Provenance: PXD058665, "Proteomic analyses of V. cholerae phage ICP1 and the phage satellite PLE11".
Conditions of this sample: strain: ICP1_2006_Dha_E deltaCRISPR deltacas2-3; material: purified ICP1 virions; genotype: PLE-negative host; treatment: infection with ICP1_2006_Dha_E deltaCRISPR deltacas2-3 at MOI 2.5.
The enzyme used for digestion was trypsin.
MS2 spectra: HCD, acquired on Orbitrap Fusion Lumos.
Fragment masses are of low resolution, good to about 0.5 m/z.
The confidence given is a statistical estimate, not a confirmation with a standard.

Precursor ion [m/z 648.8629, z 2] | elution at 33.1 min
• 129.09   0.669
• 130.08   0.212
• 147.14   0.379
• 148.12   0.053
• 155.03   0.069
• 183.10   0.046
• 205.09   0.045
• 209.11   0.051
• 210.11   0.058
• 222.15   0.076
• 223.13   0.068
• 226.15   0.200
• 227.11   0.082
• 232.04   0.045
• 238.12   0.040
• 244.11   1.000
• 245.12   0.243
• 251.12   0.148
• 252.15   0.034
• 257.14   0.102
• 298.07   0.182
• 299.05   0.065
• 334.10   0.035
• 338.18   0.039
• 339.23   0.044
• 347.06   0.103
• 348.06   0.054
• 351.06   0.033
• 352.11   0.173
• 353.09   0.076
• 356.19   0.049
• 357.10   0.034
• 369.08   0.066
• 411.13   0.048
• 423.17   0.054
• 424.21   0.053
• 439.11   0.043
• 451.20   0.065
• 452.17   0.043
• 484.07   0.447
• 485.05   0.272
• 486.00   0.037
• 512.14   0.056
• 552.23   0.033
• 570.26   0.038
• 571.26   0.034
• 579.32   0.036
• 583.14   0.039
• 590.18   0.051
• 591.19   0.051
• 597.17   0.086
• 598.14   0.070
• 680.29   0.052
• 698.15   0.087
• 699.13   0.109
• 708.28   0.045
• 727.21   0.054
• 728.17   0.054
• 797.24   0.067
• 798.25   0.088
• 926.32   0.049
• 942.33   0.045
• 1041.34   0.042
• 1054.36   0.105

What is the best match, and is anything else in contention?
KKVTLHC(+57.02)ADPK
Est. probability: 0.99

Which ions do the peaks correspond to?
y1-H2O at 129.09 | y1 at 147.14 | y2-H2O at 226.15 | y2 at 244.11 | b2 at 257.14 | b3-H2O at 338.18 | b3-NH3 at 339.23 | b3 at 356.19 | b4-H2O at 439.11 | b5-H2O at 552.23 | b5 at 570.26 | y5 at 590.18 | y6 at 727.21

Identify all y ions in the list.
y1, y2, y5 and y6.